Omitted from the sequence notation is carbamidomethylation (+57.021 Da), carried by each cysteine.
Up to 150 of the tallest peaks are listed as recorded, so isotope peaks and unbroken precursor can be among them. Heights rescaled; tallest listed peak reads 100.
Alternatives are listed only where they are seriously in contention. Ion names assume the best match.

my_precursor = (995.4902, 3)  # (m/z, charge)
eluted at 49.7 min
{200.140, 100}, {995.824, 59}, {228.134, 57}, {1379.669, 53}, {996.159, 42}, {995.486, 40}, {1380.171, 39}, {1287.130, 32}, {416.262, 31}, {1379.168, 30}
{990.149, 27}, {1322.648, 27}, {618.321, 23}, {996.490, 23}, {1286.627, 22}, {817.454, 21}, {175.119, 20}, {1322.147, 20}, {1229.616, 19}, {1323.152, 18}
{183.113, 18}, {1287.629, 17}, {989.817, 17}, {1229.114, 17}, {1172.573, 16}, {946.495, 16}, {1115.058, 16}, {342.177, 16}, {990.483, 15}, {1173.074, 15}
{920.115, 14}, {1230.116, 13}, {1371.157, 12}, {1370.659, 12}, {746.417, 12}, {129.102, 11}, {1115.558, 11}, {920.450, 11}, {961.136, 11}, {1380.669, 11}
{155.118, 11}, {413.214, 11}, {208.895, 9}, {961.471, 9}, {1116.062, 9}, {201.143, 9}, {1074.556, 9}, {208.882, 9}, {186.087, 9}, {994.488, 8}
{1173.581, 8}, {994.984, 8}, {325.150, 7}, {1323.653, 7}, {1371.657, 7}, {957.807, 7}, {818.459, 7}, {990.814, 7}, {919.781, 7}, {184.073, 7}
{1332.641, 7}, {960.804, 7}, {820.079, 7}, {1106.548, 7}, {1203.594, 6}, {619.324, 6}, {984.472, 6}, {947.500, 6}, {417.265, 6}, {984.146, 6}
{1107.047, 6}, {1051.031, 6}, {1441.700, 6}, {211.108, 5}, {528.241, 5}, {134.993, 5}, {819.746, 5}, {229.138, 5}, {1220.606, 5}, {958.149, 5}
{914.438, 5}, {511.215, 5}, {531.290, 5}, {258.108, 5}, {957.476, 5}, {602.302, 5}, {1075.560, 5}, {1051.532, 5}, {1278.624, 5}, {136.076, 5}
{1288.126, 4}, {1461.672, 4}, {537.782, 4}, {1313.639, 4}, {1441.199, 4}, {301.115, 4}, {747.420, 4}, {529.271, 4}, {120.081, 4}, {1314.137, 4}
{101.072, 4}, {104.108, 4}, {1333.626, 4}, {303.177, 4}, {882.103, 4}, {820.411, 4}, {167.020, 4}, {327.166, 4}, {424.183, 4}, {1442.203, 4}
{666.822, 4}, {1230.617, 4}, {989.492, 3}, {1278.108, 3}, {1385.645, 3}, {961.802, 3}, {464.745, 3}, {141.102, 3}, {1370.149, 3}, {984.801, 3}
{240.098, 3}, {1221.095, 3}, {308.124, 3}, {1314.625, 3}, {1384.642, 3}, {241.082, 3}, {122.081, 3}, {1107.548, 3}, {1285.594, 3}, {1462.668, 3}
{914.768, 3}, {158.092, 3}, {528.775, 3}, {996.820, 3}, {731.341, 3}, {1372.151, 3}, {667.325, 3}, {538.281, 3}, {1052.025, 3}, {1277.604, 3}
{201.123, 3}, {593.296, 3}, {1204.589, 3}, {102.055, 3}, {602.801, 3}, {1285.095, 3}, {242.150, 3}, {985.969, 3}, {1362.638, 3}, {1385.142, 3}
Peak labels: 175.119 = y(1) +R, 303.177 = y(2) +Q, 416.262 = y(3) +L, 531.290 = y(4) +D, 618.321 = y(5) +S, 746.417 = y(6) +K, 817.454 = y(7) +A, 946.495 = y(8) +E, 1074.556 = y(9) +Q, 537.782 = y(9)(2+), 1203.594 = y(10) +E, 602.302 = y(10)(2+), 1332.641 = y(11) +E, 666.822 = y(11)(2+), 1461.672 = y(12) +E, 731.341 = y(12)(2+), 1051.031 = y(17)(2+), 1115.058 = y(18)(2+) +Q, 1172.573 = y(19)(2+) +D, 1229.114 = y(20)(2+) +L, 1286.627 = y(21)(2+) +D, 1322.147 = y(22)(2+) +A, 1379.168 = y(23)(2+) +N, 919.781 = y(23)(3+), 957.476 = y(24)(3+) +L, 228.134 = b(2) +NL, 342.177 = b(3) +N, 413.214 = b(4) +A, 528.241 = b(5) +D, 1285.095 = b(22)(2+), 158.092 = y(1)-17, 464.745 = y(8)-18(2+), 528.775 = y(9)-18(2+), 529.271 = y(9)-17(2+), 593.296 = y(10)-18(2+), 985.969 = y(16)-17(2+), 1106.548 = y(18)-17(2+), 1220.606 = y(20)-17(2+), 1313.639 = y(22)-17(2+), 1370.659 = y(23)-17(2+), 211.108 = b(2)-17, 325.150 = b(3)-17, 511.215 = b(5)-17, 200.140 = a(2), 989.492 = precursor-18(3+), 989.817 = precursor-17(3+), 995.486 = precursor(3+), 186.087 = int NA, 240.098 = int EQ-18, 242.150 = int QL, 258.108 = int EQ, 301.115 = int NAD, 101.072 = immonium Q, 102.055 = immonium E, 201.143 = a(2)+i, 229.138 = b(2)+i, 417.265 = y(3)+i, 538.281 = y(9)(2+)+i, 602.801 = y(10)(2+)+i, 619.324 = y(5)+i, 667.325 = y(11)(2+)+i, 747.420 = y(6)+i, 818.459 = y(7)+i, 920.115 = y(23)(3+)+i, 920.450 = y(23)(3+)+2i, 947.500 = y(8)+i, 957.807 = y(24)(3+)+i, 958.149 = y(24)(3+)+2i, 990.149 = precursor-17(3+)+i, 990.483 = precursor-17(3+)+2i, 990.814 = precursor-17(3+)+3i, 995.824 = precursor(3+)+i, 996.159 = precursor(3+)+2i, 996.490 = precursor(3+)+3i, 1051.532 = y(17)(2+)+i, 1052.025 = y(17)(2+)+2i, 1075.560 = y(9)+i, 1107.047 = y(18)-17(2+)+i, 1107.548 = y(18)-17(2+)+2i, 1115.558 = y(18)(2+)+i, 1116.062 = y(18)(2+)+2i, 1173.074 = y(19)(2+)+i, 1173.581 = y(19)(2+)+2i, 1204.589 = y(10)+i, 1229.616 = y(20)(2+)+i, 1230.116 = y(20)(2+)+2i, 1230.617 = y(20)(2+)+3i, 1285.594 = b(22)(2+)+i, 1287.130 = y(21)(2+)+i, 1287.629 = y(21)(2+)+2i, 1288.126 = y(21)(2+)+3i, 1314.137 = y(22)-17(2+)+i, 1322.648 = y(22)(2+)+i, 1323.152 = y(22)(2+)+2i, 1323.653 = y(22)(2+)+3i, 1371.157 = y(23)-17(2+)+i, 1371.657 = y(23)-17(2+)+2i, 1372.151 = y(23)-17(2+)+3i, 1379.669 = y(23)(2+)+i, 1380.171 = y(23)(2+)+2i, 1380.669 = y(23)(2+)+3i, 1462.668 = y(12)+i
Ranking:
1. NLNADLDQLREQLEEEQEAKSDLQR (50%)
2. NLNADLDQIREQLEEEQEAKSDLQR (50%)
The I/L forms fit the peaks equally well.

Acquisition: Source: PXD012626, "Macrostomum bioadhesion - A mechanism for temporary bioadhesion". Sample organism: Macrostomum lignano. The sample: strain: DV1. Digestion protease: trypsin. Data were collected with HCD fragmentation on Q Exactive.